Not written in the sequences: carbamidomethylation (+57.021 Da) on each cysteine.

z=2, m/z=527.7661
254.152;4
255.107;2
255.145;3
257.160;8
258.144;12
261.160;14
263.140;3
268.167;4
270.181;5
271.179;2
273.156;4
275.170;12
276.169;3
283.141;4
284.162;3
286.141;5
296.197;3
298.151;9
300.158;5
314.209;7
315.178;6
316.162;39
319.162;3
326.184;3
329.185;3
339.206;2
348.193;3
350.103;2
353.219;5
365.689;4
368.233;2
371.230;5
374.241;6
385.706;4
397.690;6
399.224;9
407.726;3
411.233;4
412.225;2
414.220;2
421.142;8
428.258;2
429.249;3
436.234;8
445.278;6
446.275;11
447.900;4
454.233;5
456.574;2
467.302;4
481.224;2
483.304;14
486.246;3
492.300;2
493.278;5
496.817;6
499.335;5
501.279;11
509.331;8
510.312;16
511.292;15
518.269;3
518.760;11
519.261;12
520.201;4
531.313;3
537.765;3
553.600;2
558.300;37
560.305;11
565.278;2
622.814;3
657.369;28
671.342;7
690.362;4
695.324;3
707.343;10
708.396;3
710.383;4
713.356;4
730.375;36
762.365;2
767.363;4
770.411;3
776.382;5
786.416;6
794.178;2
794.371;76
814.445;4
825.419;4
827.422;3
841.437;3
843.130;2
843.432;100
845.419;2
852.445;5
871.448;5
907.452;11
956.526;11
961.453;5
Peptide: FLSM[Oxidation]DAVQK, confident
Mods: oxidation on M4 | Elemental formula: C46H75N11O15S | Error: +1.1 ppm | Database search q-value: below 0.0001 | Precursor neutral mass: 1053.518 Da | Order not fixed by the main ion series: Q8-K9
Ions assigned:
ion	m/z
y2-H2O	257.160
y2-NH3	258.144
b2	261.160
y2	275.170
int. DAV	286.141
b3	348.193
int. SM[Oxidation]D	350.103
y7-CH4SO²⁺	365.689
y3	374.241
y7²⁺	397.690
int. SM[Oxidation]DA	421.142
y4	445.278
y8²⁺	454.233
p-H2O²⁺	518.760
p-H2O²⁺ iso1	519.261
y5	560.305
y6	707.343
y7-CH4SO	730.375
y7	794.371
y8	907.452

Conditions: Digestion was done with trypsin. The spectra come from Orbitrap Exploris 480, and fragmentation was by HCD.